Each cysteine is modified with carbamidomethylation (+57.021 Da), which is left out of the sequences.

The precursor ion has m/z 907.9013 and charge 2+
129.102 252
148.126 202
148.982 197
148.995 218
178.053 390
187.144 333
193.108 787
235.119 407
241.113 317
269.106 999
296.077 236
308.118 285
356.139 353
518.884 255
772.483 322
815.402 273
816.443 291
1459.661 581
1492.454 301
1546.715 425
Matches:
- HMSPEFNTFTGYPMR - low, 60%
- none of these - low, 40%
Precursor neutral mass: 1813.788 Da
Peak annotations: 241.113 a2; 269.106 b2; 356.139 b3; 1459.661 y12; 1546.715 y13

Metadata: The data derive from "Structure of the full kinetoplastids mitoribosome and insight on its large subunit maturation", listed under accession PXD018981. Organisms in this study: Leishmania tarentolae and Trypanosoma cruzi cruzi. Peptides were produced with trypsin as the protease. For these measurements the instrument was Q Exactive and fragmentation was done by HCD.